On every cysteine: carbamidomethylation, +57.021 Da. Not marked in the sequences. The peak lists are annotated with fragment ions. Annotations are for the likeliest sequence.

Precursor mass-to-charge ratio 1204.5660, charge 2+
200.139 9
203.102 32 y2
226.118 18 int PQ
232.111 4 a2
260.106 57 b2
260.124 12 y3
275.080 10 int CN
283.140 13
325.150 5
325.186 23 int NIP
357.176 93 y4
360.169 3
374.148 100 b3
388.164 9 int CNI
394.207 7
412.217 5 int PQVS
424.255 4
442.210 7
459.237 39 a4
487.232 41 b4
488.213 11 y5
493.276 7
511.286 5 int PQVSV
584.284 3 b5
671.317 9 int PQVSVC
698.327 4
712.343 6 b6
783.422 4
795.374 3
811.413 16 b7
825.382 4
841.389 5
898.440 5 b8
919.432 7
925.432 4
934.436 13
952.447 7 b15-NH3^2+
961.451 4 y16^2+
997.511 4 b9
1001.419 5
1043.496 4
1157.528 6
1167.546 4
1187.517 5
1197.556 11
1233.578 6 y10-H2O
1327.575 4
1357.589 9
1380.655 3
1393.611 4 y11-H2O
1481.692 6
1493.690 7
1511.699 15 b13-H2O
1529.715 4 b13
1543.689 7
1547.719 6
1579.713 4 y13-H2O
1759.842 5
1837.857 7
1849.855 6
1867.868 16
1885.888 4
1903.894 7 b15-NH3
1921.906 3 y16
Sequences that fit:
1. VCNIPQVSVCPFQK(+162.05)TMPGPS | 0.90
Mods: a hexose on K14
Elemental formula: C103H166N26O34S3
Precursor mass error: -2.0 ppm
Matched intensity: 72%
Neutral mass: 2407.117 Da
Order not fixed by the main ion series: V1-C2, C10-Q13, K14-T15, P19-S20

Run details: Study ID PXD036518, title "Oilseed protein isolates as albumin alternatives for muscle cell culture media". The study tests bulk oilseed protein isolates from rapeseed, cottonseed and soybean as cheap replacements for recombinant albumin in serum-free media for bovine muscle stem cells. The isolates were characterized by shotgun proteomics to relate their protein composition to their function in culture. The sample: organism: Brassica napus; material: rapeseed protein isolate; extract: alkaline extraction, acid precipitation, soluble at pH 7.2, ultrafiltration 3 kDa. Digestion protease: trypsin. Acquisition details: instrument Orbitrap Exploris 480, fragmentation HCD.